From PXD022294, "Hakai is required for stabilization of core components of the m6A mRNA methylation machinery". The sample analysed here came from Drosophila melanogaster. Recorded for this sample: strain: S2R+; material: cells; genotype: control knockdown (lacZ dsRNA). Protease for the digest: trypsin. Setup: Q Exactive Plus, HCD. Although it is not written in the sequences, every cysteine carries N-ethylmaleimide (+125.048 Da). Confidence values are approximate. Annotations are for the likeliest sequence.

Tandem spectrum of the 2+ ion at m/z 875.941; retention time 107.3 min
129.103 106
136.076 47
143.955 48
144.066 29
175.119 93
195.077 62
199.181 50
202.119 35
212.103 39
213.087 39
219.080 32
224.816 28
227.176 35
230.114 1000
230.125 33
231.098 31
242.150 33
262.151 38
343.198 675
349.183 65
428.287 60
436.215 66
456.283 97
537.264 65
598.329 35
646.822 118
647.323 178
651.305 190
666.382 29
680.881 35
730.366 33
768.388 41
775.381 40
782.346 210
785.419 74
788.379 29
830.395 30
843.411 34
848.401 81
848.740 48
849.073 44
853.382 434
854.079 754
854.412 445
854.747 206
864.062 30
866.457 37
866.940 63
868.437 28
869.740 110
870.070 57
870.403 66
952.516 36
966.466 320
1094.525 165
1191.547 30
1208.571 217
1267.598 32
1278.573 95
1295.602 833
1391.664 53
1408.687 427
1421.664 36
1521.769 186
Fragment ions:
  175.119 y1 +R
  262.151 y2 +S
  349.183 y3 +S
  436.215 y4 +S
  537.264 y5 +T
  651.305 y6 +N
  782.346 y7 +M
  853.382 y8 +A
  966.466 y9 +L
  1094.525 y10 +Q
  1208.571 y11 +N
  1295.602 y12 +S
  1408.687 y13 +I
  1521.769 y14 +I
  230.114 b2 +TQ
  343.198 b3 +I
  456.283 b4 +I
  785.419 b7 +SNQ
  1191.547 y11-NH3
  1278.573 y12-NH3
  1391.664 y13-NH3
  212.103 b2-H2O
  213.087 b2-NH3
  768.388 b7-NH3
  952.516 b9-NH3
  202.119 a2
  428.287 a4
  866.940 prec-H2O++
  199.181 int II-CO
  227.176 int II
  242.150 int QI
Peptide: TQIISNQLAMNTSSSR, 99%
Modified residues: none | Formula: C70H123N23O27S | Calculated monoisotopic mass: 1749.8679 Da | Bond coverage: 14 of 15 | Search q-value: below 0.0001 | Organism: Drosophila melanogaster